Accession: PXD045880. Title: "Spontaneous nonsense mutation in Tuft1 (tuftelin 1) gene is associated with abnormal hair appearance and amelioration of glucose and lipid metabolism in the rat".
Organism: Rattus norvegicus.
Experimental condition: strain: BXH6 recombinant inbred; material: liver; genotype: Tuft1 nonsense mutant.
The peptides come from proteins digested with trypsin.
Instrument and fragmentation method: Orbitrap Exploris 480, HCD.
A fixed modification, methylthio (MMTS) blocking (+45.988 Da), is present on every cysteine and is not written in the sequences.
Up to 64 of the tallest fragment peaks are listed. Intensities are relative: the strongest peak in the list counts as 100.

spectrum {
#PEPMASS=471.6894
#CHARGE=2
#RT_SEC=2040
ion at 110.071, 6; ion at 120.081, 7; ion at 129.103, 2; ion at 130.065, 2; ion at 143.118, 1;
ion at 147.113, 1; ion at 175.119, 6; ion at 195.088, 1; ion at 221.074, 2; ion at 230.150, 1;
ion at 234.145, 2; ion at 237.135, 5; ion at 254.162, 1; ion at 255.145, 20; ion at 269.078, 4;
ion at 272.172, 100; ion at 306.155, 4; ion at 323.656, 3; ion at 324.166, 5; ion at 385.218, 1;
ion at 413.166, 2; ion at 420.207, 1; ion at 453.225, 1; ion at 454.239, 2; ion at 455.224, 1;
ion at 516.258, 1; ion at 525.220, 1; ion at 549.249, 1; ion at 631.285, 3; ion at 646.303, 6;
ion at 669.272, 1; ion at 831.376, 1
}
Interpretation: FCPEADSK
Est. probability: 0.90
Modified residues: only the fixed ones; Elemental formula: C39H59N9O14S2; Precursor mass error: +2.1 ppm; Intensity explained: 13%; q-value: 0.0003; Source protein: Golgi apparatus protein 1 (Glg1, Q62638); Residues: 883-890; Neutral mass: 941.364 Da
Identified fragments:
120.081,imm(F)
129.103,y1-H2O
147.113,y1
234.145,y2
269.078,a2
323.656,y6(2+)
420.207,y4
549.249,y5
646.303,y6